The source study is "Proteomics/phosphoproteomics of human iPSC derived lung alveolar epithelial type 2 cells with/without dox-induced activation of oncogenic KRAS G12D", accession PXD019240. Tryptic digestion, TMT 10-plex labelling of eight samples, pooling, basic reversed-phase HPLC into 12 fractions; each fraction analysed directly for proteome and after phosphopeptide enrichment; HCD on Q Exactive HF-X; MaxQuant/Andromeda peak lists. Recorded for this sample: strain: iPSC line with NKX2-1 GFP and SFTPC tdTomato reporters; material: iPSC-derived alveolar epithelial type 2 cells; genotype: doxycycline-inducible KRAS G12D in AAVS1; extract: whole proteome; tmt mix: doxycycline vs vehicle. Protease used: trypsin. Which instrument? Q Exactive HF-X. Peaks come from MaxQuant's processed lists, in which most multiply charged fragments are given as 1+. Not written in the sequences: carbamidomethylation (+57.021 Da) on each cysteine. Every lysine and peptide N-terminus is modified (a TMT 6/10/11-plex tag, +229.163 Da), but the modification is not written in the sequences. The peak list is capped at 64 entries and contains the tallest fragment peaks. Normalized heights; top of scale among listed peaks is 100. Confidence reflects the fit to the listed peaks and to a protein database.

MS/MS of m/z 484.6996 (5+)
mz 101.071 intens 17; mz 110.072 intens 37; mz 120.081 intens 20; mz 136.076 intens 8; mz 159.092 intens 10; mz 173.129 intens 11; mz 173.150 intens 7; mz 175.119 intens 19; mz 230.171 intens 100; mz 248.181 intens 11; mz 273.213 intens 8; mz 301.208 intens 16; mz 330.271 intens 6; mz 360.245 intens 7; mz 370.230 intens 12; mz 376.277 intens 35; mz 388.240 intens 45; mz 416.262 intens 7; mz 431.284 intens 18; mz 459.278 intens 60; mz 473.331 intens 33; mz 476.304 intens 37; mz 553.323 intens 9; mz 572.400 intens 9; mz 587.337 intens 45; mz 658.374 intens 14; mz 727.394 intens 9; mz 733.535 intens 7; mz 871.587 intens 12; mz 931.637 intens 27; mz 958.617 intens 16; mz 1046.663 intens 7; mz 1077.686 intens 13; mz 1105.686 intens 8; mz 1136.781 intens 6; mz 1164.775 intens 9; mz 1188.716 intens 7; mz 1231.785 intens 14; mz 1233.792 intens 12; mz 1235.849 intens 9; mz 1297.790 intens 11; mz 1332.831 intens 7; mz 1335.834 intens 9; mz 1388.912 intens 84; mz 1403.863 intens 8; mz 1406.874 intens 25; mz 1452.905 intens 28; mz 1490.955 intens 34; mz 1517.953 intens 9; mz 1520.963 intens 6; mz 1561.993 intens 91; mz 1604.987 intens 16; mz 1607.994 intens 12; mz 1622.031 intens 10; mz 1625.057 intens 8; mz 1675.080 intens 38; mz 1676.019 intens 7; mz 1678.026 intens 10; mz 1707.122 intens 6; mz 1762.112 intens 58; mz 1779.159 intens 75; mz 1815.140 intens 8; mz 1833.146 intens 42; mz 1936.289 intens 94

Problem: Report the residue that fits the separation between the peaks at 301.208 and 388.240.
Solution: Subtraction gives 87.032, which matches the residue mass of serine (S) (87.032).

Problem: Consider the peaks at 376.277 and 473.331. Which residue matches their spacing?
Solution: The gap is 97.054, which matches proline (P), residue mass 97.053.

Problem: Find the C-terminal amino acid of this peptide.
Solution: The residue is lysine (K).

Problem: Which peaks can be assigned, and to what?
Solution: 376.277 y1+; 473.331 y2+; 931.637 y4+; 1046.663 y5+; 1490.955 y7+; 1561.993 y8+; 1675.080 y9+; 1762.112 y10+; 1833.146 y11+; 301.208 b1+; 388.240 b2+; 459.278 b3+; 587.337 b4+; 658.374 b5+; 1815.140 y11-H2O+; 370.230 b2-H2O+; 727.394 b6-H2O+; 273.213 a1+; 360.245 a2+; 431.284 a3+; 101.071 imm(Q); 230.171 intact tag

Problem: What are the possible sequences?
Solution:
1) ASAQASLASKDKTPK, 0.99

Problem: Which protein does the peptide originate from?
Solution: Pericentriolar material 1 protein (PCM1, Q15154), residues 1282 to 1296.